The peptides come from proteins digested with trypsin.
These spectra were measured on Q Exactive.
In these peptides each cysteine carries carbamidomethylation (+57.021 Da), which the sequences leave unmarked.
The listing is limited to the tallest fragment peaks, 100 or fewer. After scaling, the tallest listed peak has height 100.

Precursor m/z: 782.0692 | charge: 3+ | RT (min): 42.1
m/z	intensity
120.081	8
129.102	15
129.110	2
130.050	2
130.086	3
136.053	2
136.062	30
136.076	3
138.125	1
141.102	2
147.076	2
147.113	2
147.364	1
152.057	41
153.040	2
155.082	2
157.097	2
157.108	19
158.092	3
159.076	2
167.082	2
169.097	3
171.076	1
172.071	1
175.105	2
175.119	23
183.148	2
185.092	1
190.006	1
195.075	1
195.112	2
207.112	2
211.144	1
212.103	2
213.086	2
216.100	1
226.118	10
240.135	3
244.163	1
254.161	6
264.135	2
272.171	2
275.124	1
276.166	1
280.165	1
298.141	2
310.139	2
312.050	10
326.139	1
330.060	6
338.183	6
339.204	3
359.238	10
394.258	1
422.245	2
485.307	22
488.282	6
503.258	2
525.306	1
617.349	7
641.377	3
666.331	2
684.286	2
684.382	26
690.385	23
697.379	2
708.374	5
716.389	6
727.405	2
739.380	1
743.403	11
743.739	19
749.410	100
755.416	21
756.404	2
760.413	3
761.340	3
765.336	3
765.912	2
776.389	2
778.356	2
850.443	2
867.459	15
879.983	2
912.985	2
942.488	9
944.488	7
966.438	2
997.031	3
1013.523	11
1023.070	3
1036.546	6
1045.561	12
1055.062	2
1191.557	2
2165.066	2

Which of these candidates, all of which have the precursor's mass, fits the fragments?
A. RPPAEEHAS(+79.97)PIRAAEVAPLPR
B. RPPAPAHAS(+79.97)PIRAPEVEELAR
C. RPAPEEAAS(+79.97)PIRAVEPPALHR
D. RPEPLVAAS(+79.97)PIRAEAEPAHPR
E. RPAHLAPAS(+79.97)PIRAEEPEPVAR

It's B: RPPAPAHAS(+79.97)PIRAPEVEELAR.

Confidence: high
What each peak is: 749.410 is prec-H3PO4+++, 175.119 is y1, 690.385 is y12++, 157.108 is y1-H2O, 867.459 is b9-H3PO4, 1045.561 is y20-H3PO4++, 1013.523 is y9, 359.238 is y3, 942.488 is y8, 944.488 is b18-H3PO4++, 617.349 is b12-H3PO4++, 254.161 is b2, 716.389 is y6, 1036.546 is b20-H3PO4++, 488.282 is y4, 169.097 is int. PA, 760.413 is y14-H3PO4++, 240.135 is int. APA, 158.092 is y1-NH3, 997.031 is y19-H3PO4++, 141.102 is int. PA-CO, 765.912 is b15-H3PO4++, 776.389 is prec-NH3+++, 727.405 is b7, 666.331 is b12++, 195.112 is int. PP, 183.148 is int. PI-CO, 422.245 is b4, 298.141 is int. APE, 912.985 is y17-H3PO4++, 211.144 is int. PI, 394.258 is a4